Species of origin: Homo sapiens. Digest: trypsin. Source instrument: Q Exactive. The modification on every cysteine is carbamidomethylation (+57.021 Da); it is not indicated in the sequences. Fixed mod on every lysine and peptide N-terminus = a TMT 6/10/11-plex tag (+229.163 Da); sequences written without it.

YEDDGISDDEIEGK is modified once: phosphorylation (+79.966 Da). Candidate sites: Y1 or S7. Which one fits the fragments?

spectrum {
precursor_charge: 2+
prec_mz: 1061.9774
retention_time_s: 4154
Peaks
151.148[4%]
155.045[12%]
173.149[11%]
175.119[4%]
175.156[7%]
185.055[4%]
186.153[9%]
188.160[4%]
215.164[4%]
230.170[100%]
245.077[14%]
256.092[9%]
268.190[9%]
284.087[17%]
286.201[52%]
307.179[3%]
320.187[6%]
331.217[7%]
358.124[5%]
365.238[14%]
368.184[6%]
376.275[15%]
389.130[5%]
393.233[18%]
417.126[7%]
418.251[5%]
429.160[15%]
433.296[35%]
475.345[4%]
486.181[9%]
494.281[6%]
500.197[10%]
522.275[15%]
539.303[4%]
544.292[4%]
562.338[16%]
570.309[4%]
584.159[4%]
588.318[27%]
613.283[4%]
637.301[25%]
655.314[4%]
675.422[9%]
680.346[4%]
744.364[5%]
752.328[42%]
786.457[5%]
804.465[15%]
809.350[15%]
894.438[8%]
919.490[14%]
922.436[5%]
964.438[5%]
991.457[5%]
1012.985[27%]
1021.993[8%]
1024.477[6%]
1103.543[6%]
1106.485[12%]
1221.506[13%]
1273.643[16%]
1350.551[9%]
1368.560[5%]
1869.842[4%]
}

A modification at S7 accounts for b1 at 393.233, b3 at 637.301 and b4 at 752.328, whereas one at Y1 does not. The position is S7, as in YEDDGIS(+79.97)DDEIEGK.

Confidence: 99%
Ions assigned: intact tag (230.17) | internal ED (245.08) | a1 (365.24) | y1 (376.28) | b1 (393.23) | internal EDDG (417.13) | y2 (433.30) | a2 (494.28) | b2 (522.28) | y3 (562.34) | b3 (637.30) | y4 (675.42) | b4 (752.33) | y5-H2O (786.46) | y5 (804.47) | b5 (809.35) | a6 (894.44) | y6 (919.49) | b6 (922.44) | b7-H3PO4 (991.46) | prec-H3PO4++ (1012.99) | y8-H3PO4 (1103.54) | b8-H3PO4 (1106.49) | b9-H3PO4 (1221.51) | y10-H3PO4 (1273.64) | b10-H3PO4 (1350.55)